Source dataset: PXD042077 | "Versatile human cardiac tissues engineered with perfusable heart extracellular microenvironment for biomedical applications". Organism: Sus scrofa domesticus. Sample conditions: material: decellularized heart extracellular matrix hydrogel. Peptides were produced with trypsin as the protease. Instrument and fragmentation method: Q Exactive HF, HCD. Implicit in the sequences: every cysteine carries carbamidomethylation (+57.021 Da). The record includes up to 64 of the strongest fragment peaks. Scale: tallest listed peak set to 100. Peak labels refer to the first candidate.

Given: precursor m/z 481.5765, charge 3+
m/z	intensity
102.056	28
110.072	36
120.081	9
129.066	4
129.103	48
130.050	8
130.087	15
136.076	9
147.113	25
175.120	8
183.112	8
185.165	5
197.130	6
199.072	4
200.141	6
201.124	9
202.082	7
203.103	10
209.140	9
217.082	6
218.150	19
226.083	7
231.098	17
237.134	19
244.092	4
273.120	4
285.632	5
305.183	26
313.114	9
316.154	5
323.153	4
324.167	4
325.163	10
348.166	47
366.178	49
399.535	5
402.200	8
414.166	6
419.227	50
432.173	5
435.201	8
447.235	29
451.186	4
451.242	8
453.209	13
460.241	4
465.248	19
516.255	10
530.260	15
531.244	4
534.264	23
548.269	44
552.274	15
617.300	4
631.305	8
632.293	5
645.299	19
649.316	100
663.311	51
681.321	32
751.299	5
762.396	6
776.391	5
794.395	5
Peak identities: 147.11 y1, 218.15 y2, 305.18 y3, 419.23 y4, 548.27 y5, 649.32 y6, 325.16 y6^2+, 762.40 y7, 366.18 b3, 465.25 b4, 552.27 b5, 681.32 b6, 794.40 b7, 129.10 y1-18, 130.09 y1-17, 200.14 y2-18, 402.20 y4-17, 530.26 y5-18, 531.24 y5-17, 631.31 y6-18, 632.29 y6-17, 316.15 y6-18^2+, 348.17 b3-18, 447.24 b4-18, 534.26 b5-18, 663.31 b6-18, 776.39 b7-18, 102.06 a1, 201.12 a2, 199.07 internal-SE-18, 202.08 internal-NS, 203.10 internal-TE-28, 209.14 internal-VH-28, 217.08 internal-SE, 226.08 internal-EN-18, 231.10 internal-TE, 237.13 internal-VH, 244.09 internal-EN, 273.12 internal-NSA, 324.17 internal-HVS, 432.17 internal-TENS, 453.21 internal-HVSE, 110.07 imm H
Rank 1: EVHVSEITENSAK - 99%
Theoretical neutral mass: 1441.7049 Da | Precursor error: +1.9 ppm | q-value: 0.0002 | Measured neutral mass: 1441.708 Da